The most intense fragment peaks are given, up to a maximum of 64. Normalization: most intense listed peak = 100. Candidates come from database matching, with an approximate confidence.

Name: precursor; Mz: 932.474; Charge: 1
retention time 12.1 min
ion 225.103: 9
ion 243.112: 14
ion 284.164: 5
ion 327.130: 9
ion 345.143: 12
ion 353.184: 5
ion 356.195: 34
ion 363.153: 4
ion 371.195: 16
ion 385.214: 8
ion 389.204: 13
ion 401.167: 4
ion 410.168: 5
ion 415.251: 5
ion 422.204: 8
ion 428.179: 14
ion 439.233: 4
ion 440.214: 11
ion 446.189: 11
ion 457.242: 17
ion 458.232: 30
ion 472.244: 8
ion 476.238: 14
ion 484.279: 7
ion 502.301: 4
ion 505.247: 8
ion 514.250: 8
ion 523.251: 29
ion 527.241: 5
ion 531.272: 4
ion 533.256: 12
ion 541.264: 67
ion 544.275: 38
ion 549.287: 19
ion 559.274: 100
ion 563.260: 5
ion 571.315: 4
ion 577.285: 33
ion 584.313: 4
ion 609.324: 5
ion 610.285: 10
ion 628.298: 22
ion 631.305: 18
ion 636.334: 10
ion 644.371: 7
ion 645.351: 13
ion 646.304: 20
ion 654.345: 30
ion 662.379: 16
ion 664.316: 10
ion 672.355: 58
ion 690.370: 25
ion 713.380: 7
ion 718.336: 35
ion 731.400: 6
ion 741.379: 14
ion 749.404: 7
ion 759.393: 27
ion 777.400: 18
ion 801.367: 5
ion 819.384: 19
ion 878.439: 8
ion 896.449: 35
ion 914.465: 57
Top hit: ITSSSTISH
Conf.: very high, 99%
PTMs: none; Chemical formula: C38H65N11O16; Bond coverage: 8 of 8; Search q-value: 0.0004; From protein: Hepatocyte nuclear factor 1-beta (HNF1B, P35680); Precursor neutral mass: 931.467 Da; Order taken from the database: none
Fragment assignments:
y2-H2O	225.10
y2	243.11
y3	356.20
internal TSSS	363.15
b4-H2O	371.20
b4	389.20
y4-H2O	439.23
y4	457.24
b5-H2O	458.23
b5	476.24
y5	544.28
a6	549.29
b6-H2O	559.27
b6	577.29
y6	631.31
a7	662.38
b7-H2O	672.36
b7	690.37
y7	718.34
a8	749.40
b8-H2O	759.39
b8	777.40
y8-H2O	801.37
y8	819.38
parent-H2O	914.47

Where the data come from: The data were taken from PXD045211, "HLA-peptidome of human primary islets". Organism: Homo sapiens. The sample: material: pancreatic islets; clinical group: non-diabetic donor; treatment: none (untreated); extract: HLA class I-bound peptides (W6/32 immunoprecipitation). These peptides were analyzed without prior protease digestion. These spectra were measured on timsTOF SCP.